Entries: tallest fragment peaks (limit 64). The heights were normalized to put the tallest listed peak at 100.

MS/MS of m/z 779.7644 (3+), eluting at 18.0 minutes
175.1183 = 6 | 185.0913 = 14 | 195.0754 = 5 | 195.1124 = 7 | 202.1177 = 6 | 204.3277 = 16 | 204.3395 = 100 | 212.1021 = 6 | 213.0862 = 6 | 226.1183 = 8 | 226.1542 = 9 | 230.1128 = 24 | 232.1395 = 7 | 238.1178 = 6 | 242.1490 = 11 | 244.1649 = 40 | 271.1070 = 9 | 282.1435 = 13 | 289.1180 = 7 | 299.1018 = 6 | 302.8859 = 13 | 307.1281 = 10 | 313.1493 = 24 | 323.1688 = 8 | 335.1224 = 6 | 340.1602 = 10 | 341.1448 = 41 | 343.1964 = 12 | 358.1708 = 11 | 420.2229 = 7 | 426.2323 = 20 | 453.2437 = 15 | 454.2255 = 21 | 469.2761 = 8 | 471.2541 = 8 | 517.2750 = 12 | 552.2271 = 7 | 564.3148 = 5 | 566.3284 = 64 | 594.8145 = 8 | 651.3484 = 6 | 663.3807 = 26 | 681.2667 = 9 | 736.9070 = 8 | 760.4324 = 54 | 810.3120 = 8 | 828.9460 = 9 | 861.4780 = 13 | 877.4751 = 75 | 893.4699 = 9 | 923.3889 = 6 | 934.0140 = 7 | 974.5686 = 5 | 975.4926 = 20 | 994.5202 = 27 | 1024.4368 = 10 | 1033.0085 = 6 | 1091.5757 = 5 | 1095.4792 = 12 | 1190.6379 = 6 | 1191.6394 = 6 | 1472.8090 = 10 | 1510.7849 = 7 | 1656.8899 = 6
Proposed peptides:
#1 QTGAILPPSPK[+57.0215]SEITPPPPQPK [0.75]
Peak annotations: y2 +PK 244.16, y4 +PQ 469.28, y5 +P 566.33, y6 +P 663.38, y7 +P 760.43, y8 +T 861.48, y9 +I 974.57, y11 +SE 1190.64, y13 +PK[+57.0215] 1472.81, y13 2+ 736.91, y15 +PS 1656.89, y15 2+ 828.95, y16 2+ +P 877.48, y17 2+ +L 934.01, b2 +QT 230.11, b4 +GA 358.17, b5 +I 471.25, y2-H2O 226.15, b2-H2O 212.10, b2-NH3 213.09, b4-H2O 340.16, b4-NH3 341.14, b5-H2O 453.24, b5-NH3 454.23, a2 202.12, PS internal 185.09, PP internal 195.11, PQ internal 226.12, GAI internal 242.15, PPS internal 282.14, PPQ internal 323.17, TGAI internal 343.20, PPPQ internal 420.22, PPPPQ internal 517.28, PPSPK[+57.0215] internal 564.31, PPSPK[+57.0215]S internal 651.35, y11 isotope 1191.64

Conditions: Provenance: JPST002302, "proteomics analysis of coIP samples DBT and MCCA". The sample derives from Mus musculus. Recorded for this sample: treatment: anti-DBT antibody pull-down. Digestion was done with trypsin. Mass spectrometer: Q Exactive. Fragmentation method: HCD.